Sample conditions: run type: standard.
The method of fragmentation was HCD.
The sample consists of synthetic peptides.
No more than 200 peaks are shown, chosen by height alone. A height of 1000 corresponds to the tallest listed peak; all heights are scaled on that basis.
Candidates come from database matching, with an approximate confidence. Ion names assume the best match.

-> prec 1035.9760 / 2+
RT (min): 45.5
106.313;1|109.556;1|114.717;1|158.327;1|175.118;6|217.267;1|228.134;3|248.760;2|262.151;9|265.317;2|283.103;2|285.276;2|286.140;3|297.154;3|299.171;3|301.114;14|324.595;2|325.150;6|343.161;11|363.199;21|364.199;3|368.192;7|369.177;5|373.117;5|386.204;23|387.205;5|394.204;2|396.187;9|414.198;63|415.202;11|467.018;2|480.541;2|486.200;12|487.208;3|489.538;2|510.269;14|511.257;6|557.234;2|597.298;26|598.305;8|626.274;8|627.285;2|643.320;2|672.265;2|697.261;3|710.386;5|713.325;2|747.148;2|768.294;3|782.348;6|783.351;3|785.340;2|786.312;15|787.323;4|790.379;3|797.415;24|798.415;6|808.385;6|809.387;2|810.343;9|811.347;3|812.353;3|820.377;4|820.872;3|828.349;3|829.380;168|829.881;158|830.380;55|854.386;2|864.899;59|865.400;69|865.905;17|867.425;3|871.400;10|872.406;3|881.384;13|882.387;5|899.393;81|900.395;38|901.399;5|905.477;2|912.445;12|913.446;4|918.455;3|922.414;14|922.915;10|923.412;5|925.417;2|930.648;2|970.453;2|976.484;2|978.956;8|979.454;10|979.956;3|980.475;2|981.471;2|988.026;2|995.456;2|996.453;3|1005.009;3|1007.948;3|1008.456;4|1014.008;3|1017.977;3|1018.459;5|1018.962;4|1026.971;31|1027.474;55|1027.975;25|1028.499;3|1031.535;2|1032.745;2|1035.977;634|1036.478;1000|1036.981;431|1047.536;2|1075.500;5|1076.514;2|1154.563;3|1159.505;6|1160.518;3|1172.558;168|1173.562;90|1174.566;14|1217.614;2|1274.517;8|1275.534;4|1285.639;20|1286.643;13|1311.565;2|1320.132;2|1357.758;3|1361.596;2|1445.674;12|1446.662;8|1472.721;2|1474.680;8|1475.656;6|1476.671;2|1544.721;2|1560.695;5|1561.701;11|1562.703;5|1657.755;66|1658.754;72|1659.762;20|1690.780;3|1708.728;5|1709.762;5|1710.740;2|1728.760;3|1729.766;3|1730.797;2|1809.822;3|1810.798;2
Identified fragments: y1 +R at 175.118 | y2 +S at 262.151 | y3 +T at 363.199 | y4 +F at 510.269 | y5 +S at 597.298 | y6 +L at 710.386 | y7 +S at 797.415 | y8 +D at 912.445 | y9 +Y at 1075.500 | y10 +P at 1172.558 | y11 +L at 1285.639 | y11²⁺ at 643.320 | y12 +C(cam) at 1445.674 | y13 +D at 1560.695 | y14 +P at 1657.755 | y14²⁺ at 829.380 | y15 +A at 1728.760 | y15²⁺ at 864.899 | y16²⁺ +D at 922.414 | y17²⁺ +L at 978.956 | b3 +GGL at 228.134 | b4 +D at 343.161 | b5 +A at 414.198 | b6 +P at 511.257 | b7 +D at 626.274 | b8 +C(cam) at 786.312 | b9 +L at 899.393 | b10 +P at 996.453 | b11 +Y at 1159.505 | b12 +D at 1274.517 | b15 +SLS at 1561.701 | b16 +F at 1708.728 | b17 +T at 1809.822 | y10-H2O at 1154.563 | y14-H2O²⁺ at 820.377 | y17-NH3²⁺ at 970.453 | b4-H2O at 325.150 | b5-H2O at 396.187 | b8-H2O at 768.294 | b9-H2O at 881.384 | a5 at 386.204 | a9 at 871.400 | prec-H2O²⁺ at 1026.971 | prec-NH3²⁺ at 1027.474 | prec²⁺ at 1035.977 | int GLD at 286.140 | int PDC(cam) at 373.117 | int PDC(cam)L at 486.200 | y3 isotope at 364.199 | a5 isotope at 387.205 | b5 isotope at 415.202 | y5 isotope at 598.305 | y7 isotope at 798.415 | y14-H2O²⁺ isotope at 820.872 | y14²⁺ isotope at 829.881 | y14²⁺ 2nd isotope at 830.380 | y15²⁺ isotope at 865.400 | y15²⁺ 2nd isotope at 865.905 | a9 isotope at 872.406 | b9-H2O isotope at 882.387 | b9 isotope at 900.395 | b9 2nd isotope at 901.399 | y8 isotope at 913.446 | y16²⁺ isotope at 922.915 | y16²⁺ 2nd isotope at 923.412 | y17²⁺ isotope at 979.454 | y17²⁺ 2nd isotope at 979.956 | prec-NH3²⁺ isotope at 1027.975 | prec²⁺ isotope at 1036.478 | prec²⁺ 2nd isotope at 1036.981 | b11 isotope at 1160.518 | y10 isotope at 1173.562 | y10 2nd isotope at 1174.566 | y11 isotope at 1286.643 | b15 isotope at 1562.703 | y14 isotope at 1658.754 | y14 2nd isotope at 1659.762 | y15 isotope at 1729.766
Peptide call: GGLDAPDC(cam)LPYDSLSFTSR (near certain)
Molecular formula: C89H135N23O32S; Calculated monoisotopic mass: 2069.9364 Da; Stretches of unproven order: none